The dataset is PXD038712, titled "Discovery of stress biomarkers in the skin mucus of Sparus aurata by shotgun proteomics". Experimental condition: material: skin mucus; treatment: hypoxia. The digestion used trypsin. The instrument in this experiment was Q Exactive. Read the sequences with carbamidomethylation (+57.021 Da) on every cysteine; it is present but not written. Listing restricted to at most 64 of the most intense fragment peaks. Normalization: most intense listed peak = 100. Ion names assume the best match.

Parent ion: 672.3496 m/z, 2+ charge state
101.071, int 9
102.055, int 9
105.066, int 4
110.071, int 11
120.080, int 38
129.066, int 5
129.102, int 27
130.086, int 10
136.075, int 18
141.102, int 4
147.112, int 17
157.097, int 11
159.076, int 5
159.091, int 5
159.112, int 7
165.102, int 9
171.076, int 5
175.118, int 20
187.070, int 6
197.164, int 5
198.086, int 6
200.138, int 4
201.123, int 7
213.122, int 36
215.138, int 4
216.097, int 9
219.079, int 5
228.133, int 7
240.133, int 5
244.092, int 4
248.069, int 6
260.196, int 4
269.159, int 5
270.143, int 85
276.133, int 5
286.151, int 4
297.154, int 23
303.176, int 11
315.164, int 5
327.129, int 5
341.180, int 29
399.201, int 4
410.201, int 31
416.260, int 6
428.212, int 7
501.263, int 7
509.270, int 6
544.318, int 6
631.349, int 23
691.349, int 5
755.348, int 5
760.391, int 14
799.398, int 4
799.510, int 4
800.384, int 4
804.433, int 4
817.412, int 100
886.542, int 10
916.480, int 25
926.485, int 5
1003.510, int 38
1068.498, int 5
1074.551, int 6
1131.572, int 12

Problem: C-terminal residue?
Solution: Residue: arginine (R).

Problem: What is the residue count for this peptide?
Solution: Its length is 13 residues.

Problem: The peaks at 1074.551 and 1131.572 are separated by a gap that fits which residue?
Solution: Difference 57.021, in line with glycine (G) (residue mass 57.021).

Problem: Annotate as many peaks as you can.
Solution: 101.071 is imm(Q); 102.055 is imm(E); 129.066 is int. GA; 129.102 is int. VG-28; 157.097 is int. VG; 159.076 is int. AS; 175.118 is y1; 187.070 is int. GE; 198.086 is int. SQ-18; 213.122 is b2; 216.097 is int. SQ; 228.133 is int. VGA; 270.143 is b3; 286.151 is y2-17; 303.176 is y2; 315.164 is int. VGAS; 341.180 is b4; 410.201 is b5-18; 416.260 is y3; 428.212 is b5; 509.270 is b6-18; 544.318 is y4; 631.349 is y5; 760.391 is y6; 799.398 is y7-18; 817.412 is y7; 916.480 is y8; 1003.510 is y9; 1074.551 is y10; 1131.572 is y11

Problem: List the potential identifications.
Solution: [Acetyl]-AVGASVGESQLQR
Est. probability: 99%

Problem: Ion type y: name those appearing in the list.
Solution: y1, y2, y3, y4, y5, y6, y7, y8, y9, y10 and y11.